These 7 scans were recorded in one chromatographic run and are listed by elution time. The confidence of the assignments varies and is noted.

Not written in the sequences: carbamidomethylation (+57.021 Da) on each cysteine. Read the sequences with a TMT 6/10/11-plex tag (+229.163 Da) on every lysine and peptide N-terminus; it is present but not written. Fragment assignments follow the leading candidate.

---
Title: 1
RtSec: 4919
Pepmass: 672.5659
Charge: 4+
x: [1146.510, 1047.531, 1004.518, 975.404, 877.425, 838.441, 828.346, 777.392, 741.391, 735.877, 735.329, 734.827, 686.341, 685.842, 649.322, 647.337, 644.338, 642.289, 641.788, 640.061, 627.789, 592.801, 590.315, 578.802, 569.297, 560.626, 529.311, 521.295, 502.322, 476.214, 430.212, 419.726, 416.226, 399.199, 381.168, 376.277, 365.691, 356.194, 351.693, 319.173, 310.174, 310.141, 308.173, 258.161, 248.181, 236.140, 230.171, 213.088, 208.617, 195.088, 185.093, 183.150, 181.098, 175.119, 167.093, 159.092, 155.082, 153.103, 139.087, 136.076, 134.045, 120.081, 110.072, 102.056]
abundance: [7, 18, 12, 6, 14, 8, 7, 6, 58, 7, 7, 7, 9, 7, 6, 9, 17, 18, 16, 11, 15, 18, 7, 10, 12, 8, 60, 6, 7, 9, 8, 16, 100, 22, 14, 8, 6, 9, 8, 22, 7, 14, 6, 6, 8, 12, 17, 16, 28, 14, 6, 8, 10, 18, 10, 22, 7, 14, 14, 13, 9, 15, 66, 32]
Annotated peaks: y1 +R at 175.119 | y3 +GS at 319.173 | y4 +P at 416.226 | y4(2+) at 208.617 | y5 +I at 529.311 | y6 +D at 644.338 | y7 +P at 741.391 | y8 +P at 838.441 | y8(2+) at 419.726 | b3 +SFG at 521.295 | b7 at 975.404 | b10(2+) +LGH at 641.788 | b11(2+) +W at 734.827 | y4-17 at 399.199 | b4-98 at 590.315 | b5-98 at 647.337 | b6-18 at 828.346 | b7-98 at 877.425 | b9-98 at 1047.531 | b10-98(2+) at 592.801 | b11-98(2+) at 685.842 | internal PG at 155.082 | internal GH-28 at 167.093 | internal PD-28 at 185.093 | internal GH at 195.088 | internal PD at 213.088 | internal LGH at 308.173 | internal PPD at 310.141 | internal GHW at 381.168 | imm(E) at 102.056 | imm(H) at 110.072 | imm(F) at 120.081 | imm(W) at 159.092 | tag ion at 230.171 | b10(2+) 13C at 642.289 | b11-98(2+) 13C at 686.341 | b11(2+) 13C at 735.329
Sequence: SFGS(+79.97)GTELGHWVTT(+79.97)PPDIPGSR
Confidence: medium
Other possibilities: SFGS(+79.97)GTELGHWVT(+79.97)TPPDIPGSR (very low); SFGSGT(+79.97)ELGHWVTT(+79.97)PPDIPGSR (very low)
Same sequence; the site is what is uncertain.

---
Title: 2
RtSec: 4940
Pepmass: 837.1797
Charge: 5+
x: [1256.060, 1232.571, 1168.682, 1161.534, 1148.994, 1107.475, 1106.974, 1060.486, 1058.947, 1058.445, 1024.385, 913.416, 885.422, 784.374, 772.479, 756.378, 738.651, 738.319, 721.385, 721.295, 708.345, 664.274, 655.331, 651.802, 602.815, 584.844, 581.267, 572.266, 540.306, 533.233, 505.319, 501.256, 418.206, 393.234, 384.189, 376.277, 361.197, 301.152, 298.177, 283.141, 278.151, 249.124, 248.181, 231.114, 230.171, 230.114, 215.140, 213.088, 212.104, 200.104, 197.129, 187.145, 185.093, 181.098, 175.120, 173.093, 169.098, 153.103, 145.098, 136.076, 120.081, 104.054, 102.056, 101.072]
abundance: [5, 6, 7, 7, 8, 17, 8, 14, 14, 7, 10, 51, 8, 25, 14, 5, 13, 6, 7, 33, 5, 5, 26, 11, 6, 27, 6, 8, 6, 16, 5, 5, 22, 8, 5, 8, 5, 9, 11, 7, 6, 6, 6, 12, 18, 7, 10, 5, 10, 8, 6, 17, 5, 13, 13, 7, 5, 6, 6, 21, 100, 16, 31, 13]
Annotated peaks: y1 +R at 175.120 | y3 +NE at 418.206 | y4 +D at 533.233 | y5 +M at 664.274 | y6 +G at 721.295 | y9 +GMD at 1024.385 | y16(2+) at 1058.445 | y17(2+) +P at 1106.974 | y17(3+) at 738.319 | b1 +Y at 393.234 | b2 +F at 540.306 | b3 +D at 655.331 | b4 +E at 784.374 | b5 +E at 913.416 | b6 +F at 1060.486 | b7 +T at 1161.534 | b8 +A at 1232.571 | a4 at 756.378 | a5 at 885.422 | internal TA-28 at 145.098 | internal TA at 173.093 | internal TI-28 at 187.145 | internal TI-18 at 197.129 | internal AQ at 200.104 | internal QT-18 at 212.104 | internal TI at 215.140 | internal QT at 230.114 | internal FT-18 at 231.114 | internal FT at 249.124 | internal TAQ-18 at 283.141 | internal TAQ at 301.152 | imm(Q) at 101.072 | imm(E) at 102.056 | imm(M) at 104.054 | imm(F) at 120.081 | imm(Y) at 136.076 | tag ion at 230.171 | y17(3+) 13C at 738.651 | y16(2+) 13C at 1058.947 | y17(2+) 13C at 1107.475
Sequence: YFDEEFTAQTITIT(+79.97)PPEKYDDDGMDGMDNER
Confidence: medium
Other possibilities: YFDEEFTAQT(+79.97)ITITPPEKYDDDGMDGMDNER (very low); YFDEEFTAQTIT(+79.97)ITPPEKYDDDGMDGMDNER (very low)
Same sequence; the site is what is uncertain.

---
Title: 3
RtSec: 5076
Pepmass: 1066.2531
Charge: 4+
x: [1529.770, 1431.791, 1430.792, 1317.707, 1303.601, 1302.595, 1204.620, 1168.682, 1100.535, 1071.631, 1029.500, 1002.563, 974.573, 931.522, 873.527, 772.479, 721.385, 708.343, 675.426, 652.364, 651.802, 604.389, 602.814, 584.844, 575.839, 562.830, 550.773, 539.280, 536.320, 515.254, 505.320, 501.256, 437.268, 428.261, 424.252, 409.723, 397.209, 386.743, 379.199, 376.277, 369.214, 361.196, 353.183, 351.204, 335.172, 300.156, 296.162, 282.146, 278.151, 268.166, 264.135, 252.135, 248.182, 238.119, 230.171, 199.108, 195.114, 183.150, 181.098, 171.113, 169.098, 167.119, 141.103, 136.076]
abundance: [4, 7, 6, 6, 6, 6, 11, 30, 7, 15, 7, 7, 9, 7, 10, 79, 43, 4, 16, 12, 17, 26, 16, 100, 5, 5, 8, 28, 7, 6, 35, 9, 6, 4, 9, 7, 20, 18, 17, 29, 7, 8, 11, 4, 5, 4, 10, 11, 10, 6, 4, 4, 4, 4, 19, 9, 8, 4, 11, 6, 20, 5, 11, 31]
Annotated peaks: y1 +K at 376.277 | y2 +E at 505.320 | y3 +V at 604.389 | y4 +A at 675.426 | y5 +P at 772.479 | y5(2+) at 386.743 | y6 +T at 873.527 | y6(2+) at 437.268 | y7 +T at 974.573 | y8 +P at 1071.631 | y8(2+) at 536.320 | y9 +P at 1168.682 | y9(2+) at 584.844 | b2 +GH at 424.252 | b3 +D at 539.280 | b4 +L at 652.364 | b7 +S(+79.97)PL at 1029.500 | b7(2+) at 515.254 | b8 +A at 1100.535 | b8(2+) at 550.773 | b10 +SD at 1302.595 | b10(2+) at 651.802 | b11(2+) +I at 708.343 | y6-18(2+) at 428.261 | y9-18(2+) at 575.839 | b5-98 at 721.385 | b5-98(2+) at 361.196 | b6-98(2+) at 409.723 | b7-98 at 931.522 | b8-98 at 1002.563 | b10-98 at 1204.620 | b10-98(2+) at 602.814 | b11-98 at 1317.707 | b12-98 at 1430.792 | internal PA-28 at 141.103 | internal PP-28 at 167.119 | internal PA at 169.098 | internal AV at 171.113 | internal PT-18 at 181.098 | internal PP at 195.114 | internal PT at 199.108 | internal PAV at 268.166 | internal PPT-18 at 278.151 | internal PTT-18 at 282.146 | internal PPT at 296.162 | internal PTT at 300.156 | internal PLAS at 369.214 | internal PPTT at 397.209 | imm(Y) at 136.076 | tag ion at 230.171 | b10 13C at 1303.601 | b12-98 13C at 1431.791
Sequence: GHDLS(+79.97)PLASDILTNTS(+79.97)GSMDEGDDYLPPTTPAVEK
Confidence: very low
Other possibilities: GHDLS(+79.97)PLASDILT(+79.97)NTSGSMDEGDDYLPPTTPAVEK (very low); GHDLS(+79.97)PLASDILTNTSGS(+79.97)MDEGDDYLPPTTPAVEK (very low); GHDLS(+79.97)PLASDILTNT(+79.97)SGSMDEGDDYLPPTTPAVEK (very low)
Same sequence; the site is what is uncertain.

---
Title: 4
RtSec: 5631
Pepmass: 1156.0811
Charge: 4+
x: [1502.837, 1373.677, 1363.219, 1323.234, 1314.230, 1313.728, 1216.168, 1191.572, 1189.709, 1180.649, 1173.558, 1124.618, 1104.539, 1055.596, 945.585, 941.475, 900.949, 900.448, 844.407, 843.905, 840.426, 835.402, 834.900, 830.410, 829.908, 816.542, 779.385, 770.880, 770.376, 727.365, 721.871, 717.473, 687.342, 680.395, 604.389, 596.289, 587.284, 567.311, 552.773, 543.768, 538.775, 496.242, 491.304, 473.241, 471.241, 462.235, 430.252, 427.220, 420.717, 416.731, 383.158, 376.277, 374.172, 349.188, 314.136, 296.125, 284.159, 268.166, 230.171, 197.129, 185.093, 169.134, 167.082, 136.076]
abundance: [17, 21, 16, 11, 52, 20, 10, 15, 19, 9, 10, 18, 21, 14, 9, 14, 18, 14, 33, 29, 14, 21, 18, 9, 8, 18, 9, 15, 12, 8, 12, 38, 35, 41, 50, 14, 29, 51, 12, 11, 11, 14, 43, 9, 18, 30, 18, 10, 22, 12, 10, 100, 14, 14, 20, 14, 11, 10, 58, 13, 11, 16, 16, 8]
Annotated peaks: y1 +K at 376.277 | y2 +D at 491.304 | y3 +I at 604.389 | y4 +I at 717.473 | y5 +V at 816.542 | y6 +E at 945.585 | y8 +PF at 1189.709 | y11 +PES at 1502.837 | b2 +AE at 430.252 | b3 +H at 567.311 | b3(2+) at 284.159 | b4 +I at 680.395 | b5 +C at 840.426 | b5(2+) at 420.717 | b6 +T at 941.475 | b6(2+) at 471.241 | b7 +Y at 1104.539 | b7(2+) at 552.773 | b8 +S at 1191.572 | b8(2+) at 596.289 | y20-98(2+) at 1313.728 | b6-18(2+) at 462.235 | b7-18(2+) at 543.768 | b8-18 at 1173.558 | b8-18(2+) at 587.284 | b10-98 at 1373.677 | b10-98(2+) at 687.342 | b12-98(2+) at 779.385 | b13-98(2+) at 843.905 | b14-98(2+) at 900.448 | internal PS-18 at 167.082 | internal PV-28 at 169.134 | internal PS at 185.093 | internal PV at 197.129 | internal PVA at 268.166 | internal PSE-18 at 296.125 | internal PSE at 314.136 | internal PFE at 374.172 | internal PSEL at 427.220 | internal PFEV at 473.241 | imm(Y) at 136.076 | tag ion at 230.171 | b13-98(2+) 13C at 844.407 | b14-98(2+) 13C at 900.949 | y20-98(2+) 13C at 1314.230
Sequence: AEHICTYSLS(+79.97)PSELPVASVEKDS(+79.97)PESPFEVIIDK
Confidence: medium
Other possibilities: AEHICTYSLS(+79.97)PSELPVAS(+79.97)VEKDSPESPFEVIIDK (very low); AEHICTYSLS(+79.97)PSELPVASVEKDSPES(+79.97)PFEVIIDK (very low)
Same sequence; the site is what is uncertain.

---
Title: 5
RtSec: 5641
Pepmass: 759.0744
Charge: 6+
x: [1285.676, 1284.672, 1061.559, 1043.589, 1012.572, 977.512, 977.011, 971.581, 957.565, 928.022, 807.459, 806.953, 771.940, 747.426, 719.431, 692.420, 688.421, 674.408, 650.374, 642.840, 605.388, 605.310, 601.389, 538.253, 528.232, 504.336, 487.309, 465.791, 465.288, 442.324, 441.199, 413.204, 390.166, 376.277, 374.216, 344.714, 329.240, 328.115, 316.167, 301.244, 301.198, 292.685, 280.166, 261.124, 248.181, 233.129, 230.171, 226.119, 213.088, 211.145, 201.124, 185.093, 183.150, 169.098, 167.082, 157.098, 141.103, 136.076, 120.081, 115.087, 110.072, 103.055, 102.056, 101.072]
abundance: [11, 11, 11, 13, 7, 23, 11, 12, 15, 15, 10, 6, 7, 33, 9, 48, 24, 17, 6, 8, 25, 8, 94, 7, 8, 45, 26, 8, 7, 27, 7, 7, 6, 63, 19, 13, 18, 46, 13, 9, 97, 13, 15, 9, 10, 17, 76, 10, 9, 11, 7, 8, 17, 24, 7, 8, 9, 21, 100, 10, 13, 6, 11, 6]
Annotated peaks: y1 +K at 376.277 | y2 +Q at 504.336 | y3 +P at 601.389 | y3(2+) at 301.198 | y4 +S at 688.421 | y4(2+) at 344.714 | b1 +V at 329.240 | b2 +L at 442.324 | b3 +Y at 605.388 | b4 +S at 692.420 | y2-17 at 487.309 | y3-17(2+) at 292.685 | b4-18 at 674.408 | b7-98 at 971.581 | b16-98(2+) at 977.011 | a1 at 301.244 | internal PA-28 at 141.103 | internal SP-28 at 157.098 | internal SP-18 at 167.082 | internal PA at 169.098 | internal PI-28 at 183.150 | internal SP at 185.093 | internal IS at 201.124 | internal PI at 211.145 | internal PD at 213.088 | internal PQ at 226.119 | internal PY-28 at 233.129 | internal PY at 261.124 | internal PAF at 316.167 | internal PDD at 328.115 | internal PYE at 390.166 | internal DISP at 413.204 | internal LPDD at 441.199 | internal PDDIS at 528.232 | internal PLPDD at 538.253 | internal PGHALE at 605.310 | internal YEK at 650.374 | internal PYEK at 747.426 | internal PYEKPL at 957.565 | imm(Q) at 101.072 | imm(E) at 102.056 | imm(H) at 110.072 | imm(F) at 120.081 | imm(Y) at 136.076 | tag ion at 230.171 | b16-98(2+) 13C at 977.512
Sequence: VLYSPIS(+79.97)PLS(+79.97)PGHALEPAFVPYEKPLPDDISPQK
Confidence: fairly high

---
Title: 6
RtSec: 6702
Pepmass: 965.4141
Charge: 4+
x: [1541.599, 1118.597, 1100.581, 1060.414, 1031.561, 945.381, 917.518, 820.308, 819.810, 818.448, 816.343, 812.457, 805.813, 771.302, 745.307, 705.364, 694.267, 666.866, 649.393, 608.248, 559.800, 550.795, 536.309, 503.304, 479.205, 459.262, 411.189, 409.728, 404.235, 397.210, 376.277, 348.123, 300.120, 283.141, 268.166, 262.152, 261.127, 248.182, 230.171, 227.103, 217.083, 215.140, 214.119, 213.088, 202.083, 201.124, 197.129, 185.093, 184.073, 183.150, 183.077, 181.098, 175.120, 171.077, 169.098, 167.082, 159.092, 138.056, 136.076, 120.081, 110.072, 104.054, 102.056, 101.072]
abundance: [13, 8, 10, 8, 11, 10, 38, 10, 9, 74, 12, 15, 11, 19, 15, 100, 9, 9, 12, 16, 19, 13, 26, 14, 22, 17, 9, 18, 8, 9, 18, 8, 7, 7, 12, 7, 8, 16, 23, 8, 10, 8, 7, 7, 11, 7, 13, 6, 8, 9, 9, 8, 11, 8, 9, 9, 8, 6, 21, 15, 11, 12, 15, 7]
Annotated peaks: y1 +R at 175.120 | y2 +S at 262.152 | y4 +GC at 479.205 | y5 +E at 608.248 | y6 +H at 745.307 | y7 +A at 816.343 | y8 +E at 945.381 | y9 +D at 1060.414 | b2 +SS at 404.235 | b3 +V at 503.304 | b5 +SD at 705.364 | b6 +L at 818.448 | b7 +V at 917.518 | b8 +N at 1031.561 | b9 +S at 1118.597 | y12-98(2+) at 694.267 | y14-98 at 1541.599 | y14-98(2+) at 771.302 | b9-18 at 1100.581 | internal NS-18 at 184.073 | internal LT-18 at 197.129 | internal SL at 201.124 | internal NS at 202.083 | internal VN at 214.119 | internal LT at 215.140 | internal SE at 217.083 | internal M(+15.99)L at 261.127 | imm(E) at 102.056 | imm(M) at 104.054 | imm(H) at 110.072 | tag ion at 230.171
Sequence: SSVSDLVNSLTSEM(+15.99)LMLS(+79.97)PGS(+79.97)EEDEAHEGCSR
Confidence: fairly high
Other possibilities: SSVSDLVNSLTS(+79.97)EM(+15.99)LMLSPGS(+79.97)EEDEAHEGCSR (very low)
Same sequence; the site is what is uncertain.

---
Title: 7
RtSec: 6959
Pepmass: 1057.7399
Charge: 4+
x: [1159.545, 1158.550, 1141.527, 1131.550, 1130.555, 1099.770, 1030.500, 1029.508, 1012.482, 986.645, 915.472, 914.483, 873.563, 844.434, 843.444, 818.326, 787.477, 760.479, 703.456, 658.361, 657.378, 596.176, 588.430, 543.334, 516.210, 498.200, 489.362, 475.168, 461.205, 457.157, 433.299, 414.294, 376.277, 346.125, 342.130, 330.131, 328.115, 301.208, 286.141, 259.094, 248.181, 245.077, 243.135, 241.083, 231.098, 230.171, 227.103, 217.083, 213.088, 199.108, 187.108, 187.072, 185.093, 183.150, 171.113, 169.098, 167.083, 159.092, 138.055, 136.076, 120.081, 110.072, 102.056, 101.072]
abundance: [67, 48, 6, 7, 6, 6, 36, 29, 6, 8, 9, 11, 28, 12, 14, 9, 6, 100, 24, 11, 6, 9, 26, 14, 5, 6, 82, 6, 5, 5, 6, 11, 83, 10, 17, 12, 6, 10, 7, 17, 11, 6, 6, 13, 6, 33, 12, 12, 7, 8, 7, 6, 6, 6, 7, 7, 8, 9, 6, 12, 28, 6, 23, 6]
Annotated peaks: y1 +K at 376.277 | y2 +L at 489.362 | y3 +V at 588.430 | y4 +D at 703.456 | y5 +G at 760.479 | y6 +L at 873.563 | y7 +L at 986.645 | b1 +A at 301.208 | b2 +L at 414.294 | b3 +E at 543.334 | b4 +N at 657.378 | b6 +GE at 843.444 | b7 +A at 914.483 | b8 +D at 1029.508 | b9 +E at 1158.550 | b8-17 at 1012.482 | b9-17 at 1141.527 | a9 at 1130.555 | internal VS-18 at 169.098 | internal LG at 171.113 | internal DP-28 at 185.093 | internal GE at 187.072 | internal VS at 187.108 | internal EP-28 at 199.108 | internal DP at 213.088 | internal SE at 217.083 | internal EP at 227.103 | internal EE-28 at 231.098 | internal EE-18 at 241.083 | internal LE at 243.135 | internal DE at 245.077 | internal EE at 259.094 | internal LGD at 286.141 | internal SEE-18 at 328.115 | internal VDD at 330.131 | internal DEP at 342.130 | internal SEE at 346.125 | internal DPED at 457.157 | internal SEEE at 475.168 | imm(E) at 102.056 | imm(F) at 120.081 | tag ion at 230.171 | a9 13C at 1131.550 | b9 13C at 1159.545
Sequence: ALENGEADEPS(+79.97)FS(+79.97)DPEDFVDDVSEEELLGDVLK
Confidence: low
Other possibilities: ALENGEADEPS(+79.97)FSDPEDFVDDVS(+79.97)EEELLGDVLK (very low); ALENGEADEPSFS(+79.97)DPEDFVDDVS(+79.97)EEELLGDVLK (very low)
Same sequence; the site is what is uncertain.

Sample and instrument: Biological source: Mus musculus. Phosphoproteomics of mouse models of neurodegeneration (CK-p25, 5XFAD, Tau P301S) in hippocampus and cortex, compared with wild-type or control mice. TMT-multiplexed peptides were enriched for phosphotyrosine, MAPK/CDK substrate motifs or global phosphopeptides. Sample conditions: method: TMT labelled, phosphopeptide enrichment, LC-MS/MS. Proteins were proteolysed with trypsin. Peptide fragmentation: HCD.